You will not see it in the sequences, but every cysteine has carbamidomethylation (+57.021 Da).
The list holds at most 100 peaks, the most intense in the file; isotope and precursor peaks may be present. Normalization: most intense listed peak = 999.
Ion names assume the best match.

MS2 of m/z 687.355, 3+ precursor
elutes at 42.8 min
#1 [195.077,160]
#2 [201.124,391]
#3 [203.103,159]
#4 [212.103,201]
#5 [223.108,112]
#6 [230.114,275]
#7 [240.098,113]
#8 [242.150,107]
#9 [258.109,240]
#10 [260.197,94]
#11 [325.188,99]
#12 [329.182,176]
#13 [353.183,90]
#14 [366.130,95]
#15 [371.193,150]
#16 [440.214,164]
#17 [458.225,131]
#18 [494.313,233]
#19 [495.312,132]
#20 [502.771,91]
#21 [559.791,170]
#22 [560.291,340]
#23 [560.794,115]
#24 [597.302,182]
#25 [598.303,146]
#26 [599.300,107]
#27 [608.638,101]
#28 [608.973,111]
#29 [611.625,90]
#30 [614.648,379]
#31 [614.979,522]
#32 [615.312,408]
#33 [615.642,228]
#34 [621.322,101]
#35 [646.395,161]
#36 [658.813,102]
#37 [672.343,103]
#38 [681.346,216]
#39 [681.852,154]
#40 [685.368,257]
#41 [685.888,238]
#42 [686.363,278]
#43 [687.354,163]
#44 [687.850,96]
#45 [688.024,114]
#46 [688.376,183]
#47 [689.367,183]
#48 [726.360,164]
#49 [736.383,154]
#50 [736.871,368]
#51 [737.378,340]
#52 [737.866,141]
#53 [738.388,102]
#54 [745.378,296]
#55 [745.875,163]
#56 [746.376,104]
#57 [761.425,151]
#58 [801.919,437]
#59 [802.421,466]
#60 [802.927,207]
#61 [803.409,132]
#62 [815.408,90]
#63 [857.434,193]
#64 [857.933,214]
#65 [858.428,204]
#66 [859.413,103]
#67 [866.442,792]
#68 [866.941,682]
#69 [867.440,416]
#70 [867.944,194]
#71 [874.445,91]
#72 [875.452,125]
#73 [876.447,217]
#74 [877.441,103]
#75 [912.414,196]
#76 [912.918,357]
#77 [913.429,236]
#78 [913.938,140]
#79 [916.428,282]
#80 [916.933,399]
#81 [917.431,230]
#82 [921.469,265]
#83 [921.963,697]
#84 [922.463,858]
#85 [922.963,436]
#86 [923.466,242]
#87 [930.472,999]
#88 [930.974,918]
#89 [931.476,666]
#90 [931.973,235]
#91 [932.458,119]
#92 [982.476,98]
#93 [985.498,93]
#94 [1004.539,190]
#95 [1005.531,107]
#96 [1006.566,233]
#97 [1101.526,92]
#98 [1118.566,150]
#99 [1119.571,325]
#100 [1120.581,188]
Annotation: {"930.472": "y15(2+)", "930.974": "y15(2+) iso1", "922.463": "y15-17(2+) iso1", "866.442": "y14(2+)", "921.963": "y15-17(2+)", "866.941": "y14(2+) iso1", "931.476": "y15(2+) iso2", "802.421": "y13(2+) iso1", "801.919": "y13(2+)", "922.963": "y15-17(2+) iso2", "867.440": "y14(2+) iso2", "201.124": "b2", "736.871": "y12-17(2+)", "560.291": "y9(2+)", "737.378": "y12-17(2+) iso1", "1119.571": "y9", "745.378": "y12(2+)", "230.114": "internal QE-28", "921.469": "y15-18(2+)", "923.466": "y15-17(2+) iso3", "258.109": "internal QE", "931.973": "y15(2+) iso3", "876.447": "y7", "681.346": "y11(2+)", "857.933": "y14-18(2+) iso1", "802.927": "y13(2+) iso2", "858.428": "y14-18(2+) iso2", "867.944": "y14(2+) iso3", "857.434": "y14-18(2+)", "1004.539": "y8", "1120.581": "y9 iso1", "329.182": "b3", "440.214": "b4-18", "687.354": "prec(3+)", "745.875": "y12(2+) iso1", "646.395": "y5", "681.852": "y11(2+) iso1", "736.383": "y12-18(2+)", "761.425": "y6", "371.193": "internal IQE", "458.225": "b4", "560.794": "y9(2+) iso1", "240.098": "internal QE-18", "242.150": "internal IQ", "746.376": "y12(2+) iso2", "672.343": "y11-18(2+)", "859.413": "y7-17", "502.771": "y8(2+)", "353.183": "internal IQE-18"}
Likeliest peptide: SIQEIQELDKDDE(+14.02)SLRK, probability 0.70; or SIQEIQELDKDDESLR(+14.02)K, probability 0.15; or anything else, probability 0.15
From protein: Rho GDP-dissociation inhibitor 1 (ARHGDIA, P52565)
Protein positions: 34-50

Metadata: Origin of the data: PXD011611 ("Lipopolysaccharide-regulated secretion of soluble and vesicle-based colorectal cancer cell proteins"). Source species: Homo sapiens. Conditioned medium collected after 18 h ± LPS, concentrated, ultracentrifuged into EV pellet and soluble fraction; SDS-PAGE, lanes cut in 3 slices, in-gel trypsin digestion; nanoLC C18 60 min gradient, Q Exactive top-10 HCD DDA. The sample: health: colorectal cancer. Digestion protease: trypsin. These are HCD spectra acquired on Q Exactive.